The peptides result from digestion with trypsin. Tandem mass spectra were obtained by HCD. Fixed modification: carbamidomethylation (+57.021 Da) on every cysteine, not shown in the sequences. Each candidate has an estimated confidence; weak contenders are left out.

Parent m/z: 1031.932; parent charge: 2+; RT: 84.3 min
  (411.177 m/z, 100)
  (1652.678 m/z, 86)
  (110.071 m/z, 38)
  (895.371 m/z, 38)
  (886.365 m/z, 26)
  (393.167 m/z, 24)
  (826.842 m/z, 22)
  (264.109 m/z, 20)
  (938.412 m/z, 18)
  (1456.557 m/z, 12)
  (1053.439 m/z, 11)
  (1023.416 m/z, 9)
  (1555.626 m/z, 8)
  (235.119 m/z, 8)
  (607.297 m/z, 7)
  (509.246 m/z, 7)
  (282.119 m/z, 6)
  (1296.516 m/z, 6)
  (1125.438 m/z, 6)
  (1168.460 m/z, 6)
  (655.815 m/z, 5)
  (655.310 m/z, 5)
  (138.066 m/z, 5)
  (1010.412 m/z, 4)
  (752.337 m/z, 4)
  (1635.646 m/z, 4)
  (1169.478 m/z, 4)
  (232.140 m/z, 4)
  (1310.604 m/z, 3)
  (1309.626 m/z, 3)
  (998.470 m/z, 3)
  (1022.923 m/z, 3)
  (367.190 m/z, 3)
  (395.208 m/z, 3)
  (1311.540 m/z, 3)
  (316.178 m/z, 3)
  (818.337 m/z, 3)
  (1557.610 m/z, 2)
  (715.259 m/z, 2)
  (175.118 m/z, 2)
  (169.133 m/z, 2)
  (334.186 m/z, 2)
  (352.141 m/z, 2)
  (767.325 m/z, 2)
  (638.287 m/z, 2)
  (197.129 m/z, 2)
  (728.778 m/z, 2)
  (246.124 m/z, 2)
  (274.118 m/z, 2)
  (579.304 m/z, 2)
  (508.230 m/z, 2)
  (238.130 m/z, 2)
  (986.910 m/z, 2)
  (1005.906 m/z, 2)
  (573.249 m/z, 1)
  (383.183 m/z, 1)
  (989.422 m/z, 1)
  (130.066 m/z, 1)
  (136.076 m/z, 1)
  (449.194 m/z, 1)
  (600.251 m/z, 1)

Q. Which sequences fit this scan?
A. SWHPVCQDDWNENYGR [secure, 99%]

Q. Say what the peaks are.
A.
ion	m/z
b3	411.177
y13	1652.678
Imm-H	110.071
b7	895.371
y14-H2O++	886.365
b3-H2O	393.167
y13++	826.842
y7	938.412
y11	1456.557
y8	1053.439
prec-NH3++	1023.416
y12	1555.626
internal HP	235.119
b5	607.297
y4	509.246
y10	1296.516
b9	1125.438
y9	1168.460
b8	1010.412
y6	752.337
y13-NH3	1635.646
y2	232.140
prec-H2O++	1022.923
y3	395.208
b10	1311.540
y13-NH3++	818.337
y1	175.118
internal PV-CO	169.133
internal HPV	334.186
b6	767.325
y5	638.287
internal PV	197.129
y11++	728.778
a2	246.124
b2	274.118
a5	579.304
b4	508.230
a3	383.183
Imm-Y	136.076

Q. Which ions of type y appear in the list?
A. y1, y2, y3, y4, y5, y6, y7, y8, y9, y10, y11, y12 and y13.

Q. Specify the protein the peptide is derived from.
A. Transmembrane protease serine 2 (TMPRSS2, O15393), residues 167 to 182.

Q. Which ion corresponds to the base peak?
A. The ion b3 gives the peak at m/z 411.177; it corresponds to the first 3 residues (SWH), charge 1+.

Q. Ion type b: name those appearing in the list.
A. b2, b3, b4, b5, b6, b7, b8, b9 and b10.